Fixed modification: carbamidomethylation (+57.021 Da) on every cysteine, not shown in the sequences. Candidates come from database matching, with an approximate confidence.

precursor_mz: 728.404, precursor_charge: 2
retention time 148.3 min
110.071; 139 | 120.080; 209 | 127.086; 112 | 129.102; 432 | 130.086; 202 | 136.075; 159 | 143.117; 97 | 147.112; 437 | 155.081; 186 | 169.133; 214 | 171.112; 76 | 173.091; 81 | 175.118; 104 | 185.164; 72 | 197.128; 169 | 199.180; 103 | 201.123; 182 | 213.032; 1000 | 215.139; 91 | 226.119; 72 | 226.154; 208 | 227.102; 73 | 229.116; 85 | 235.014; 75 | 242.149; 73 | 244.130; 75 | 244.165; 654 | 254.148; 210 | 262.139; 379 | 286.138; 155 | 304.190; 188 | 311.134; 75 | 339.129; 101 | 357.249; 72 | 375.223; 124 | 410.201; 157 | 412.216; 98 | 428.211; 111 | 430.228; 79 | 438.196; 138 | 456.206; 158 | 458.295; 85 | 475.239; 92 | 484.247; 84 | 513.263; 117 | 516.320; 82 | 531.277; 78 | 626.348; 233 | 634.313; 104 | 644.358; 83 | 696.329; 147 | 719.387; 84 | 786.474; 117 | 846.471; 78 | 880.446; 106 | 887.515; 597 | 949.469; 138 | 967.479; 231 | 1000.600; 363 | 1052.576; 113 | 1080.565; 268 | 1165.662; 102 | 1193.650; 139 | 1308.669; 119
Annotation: 129.102 y(1)-H2O; 130.086 y(1)-NH3; 147.112 y(1); 226.154 y(2)-H2O; 244.165 y(2); 254.148 internal GPV; 339.129 b(4)-H2O; 357.249 y(3); 428.211 a(5); 430.228 internal TTQV; 438.196 b(5)-H2O; 456.206 b(5); 458.295 y(4); 786.474 y(7); 887.515 y(8); 1000.600 y(9)
Call: SDGPVITTQVTIPK, firm
PTMs: none
Calculated mass: 1454.7981 Da
Backbone bonds with an ion: 7 of 13
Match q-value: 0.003
Protein match: Heterogeneous nuclear ribonucleoprotein K (hnrnpk, F1QWB4)
Protein's organism: Danio rerio
Observed mass: 1454.793 Da

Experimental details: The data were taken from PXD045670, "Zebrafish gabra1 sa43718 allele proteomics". This sample is of Danio rerio origin. The sample: material: whole brain homogenate. The protein sample was treated with trypsin for digestion. These spectra were measured on Q Exactive.